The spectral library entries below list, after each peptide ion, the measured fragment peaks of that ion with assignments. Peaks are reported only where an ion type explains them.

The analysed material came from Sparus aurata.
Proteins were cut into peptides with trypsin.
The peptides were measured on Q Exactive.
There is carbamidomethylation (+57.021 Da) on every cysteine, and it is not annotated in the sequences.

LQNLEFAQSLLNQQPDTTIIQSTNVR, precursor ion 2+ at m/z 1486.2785
* 228.134	8 internal-NL
* 242.149	9 b2
* 243.108	4 internal-QN
* 274.186	3 y2
* 339.165	5 b3-NH3
* 356.192	13 b3
* 357.176	6 internal-NLE
* 388.229	7 y3
* 469.276	5 b4
* 485.233	3 internal-QNLE
* 489.277	7 y4
* 504.243	4 internal-NLEF
* 576.309	23 y5
* 598.317	6 b5
* 704.366	31 y6
* 728.359	3 b6-NH3
* 745.385	5 b6
* 799.395	5 b7-NH3
* 816.425	7 b7
* 817.450	30 y7
* 927.455	3 b8-NH3
* 930.535	10 y8
* 944.480	5 b8
* 1013.499	4 b9-H2O
* 1014.491	4 b9-NH3
* 1126.588	4 b10-H2O
* 1127.582	4 b10-H2O+i
* 1132.629	23 y10
* 1144.598	5 b10
* 1240.658	3 b11-NH3
* 1247.658	5 y11
* 1257.680	5 b11
* 1326.698	4 y12-H2O
* 1327.689	5 y12-NH3
* 1344.709	100 y12
* 1454.757	4 y13-H2O
* 1455.744	8 y13-NH3
* 1472.766	24 y13
* 1482.757	4 b13-NH3
* 1499.780	5 b13
* 1583.802	7 y14-NH3
* 1600.825	16 y14
* 1610.820	5 b14-NH3
* 1627.844	4 b14
* 1697.838	5 y15-NH3
* 1714.868	33 y15
* 1810.928	3 y16-NH3
* 1827.951	23 y16
* 1941.034	10 y17
* 2011.035	3 y18-NH3
* 2028.068	19 y18
* 2139.110	5 y19-NH3
* 2156.128	8 y19
* 2227.159	8 y20
* 2374.238	5 y21
How sure: 0.99